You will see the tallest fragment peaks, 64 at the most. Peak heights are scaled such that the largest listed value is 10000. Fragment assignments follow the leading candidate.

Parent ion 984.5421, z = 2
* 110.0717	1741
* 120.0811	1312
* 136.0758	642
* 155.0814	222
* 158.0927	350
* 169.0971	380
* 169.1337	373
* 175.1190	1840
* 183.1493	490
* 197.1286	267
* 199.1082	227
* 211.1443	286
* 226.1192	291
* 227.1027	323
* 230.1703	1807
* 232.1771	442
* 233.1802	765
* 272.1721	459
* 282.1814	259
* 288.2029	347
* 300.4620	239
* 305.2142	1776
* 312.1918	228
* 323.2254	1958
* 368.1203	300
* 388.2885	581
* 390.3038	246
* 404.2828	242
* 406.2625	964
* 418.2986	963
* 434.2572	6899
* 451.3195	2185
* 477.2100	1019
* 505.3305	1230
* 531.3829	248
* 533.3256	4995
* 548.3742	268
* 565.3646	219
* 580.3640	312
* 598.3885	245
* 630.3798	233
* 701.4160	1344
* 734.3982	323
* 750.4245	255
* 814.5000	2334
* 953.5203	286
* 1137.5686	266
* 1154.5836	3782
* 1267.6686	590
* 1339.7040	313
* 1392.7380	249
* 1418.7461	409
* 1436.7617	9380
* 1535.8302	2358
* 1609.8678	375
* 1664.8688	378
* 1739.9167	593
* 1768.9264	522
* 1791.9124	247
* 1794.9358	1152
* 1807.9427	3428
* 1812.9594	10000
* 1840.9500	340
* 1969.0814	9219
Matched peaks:
ion	m/z
immonium F	120.0811
y1-NH3	158.0927
y1	175.1190
int(PAL)	282.1814
whole tag	305.2142
int(PIT)	312.1918
a1	406.2625
b1	434.2572
y3-NH3	477.2100
a2	505.3305
b2	533.3256
b3	630.3798
b4	701.4160
b5	814.5000
y9	1154.5836
y10	1267.6686
Proposed sequence: [TMTpro]-EVPALPITTTFW[Trp->Kynurenin]ER (uncertain)
Precursor neutral mass: 1967.070 Da

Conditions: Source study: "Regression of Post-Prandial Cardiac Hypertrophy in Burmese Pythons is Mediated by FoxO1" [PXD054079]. The origin of the sample is Python bivittatus. Conditions of this sample: material: heart ventricle tissue; mixed: pooled feeding timepoints (TMT multiplex). Digestion of the proteins employed trypsin. Spectrometer: Q Exactive HF-X. Fragment peaks have been charge-reduced to 1+ wherever their charge could be determined.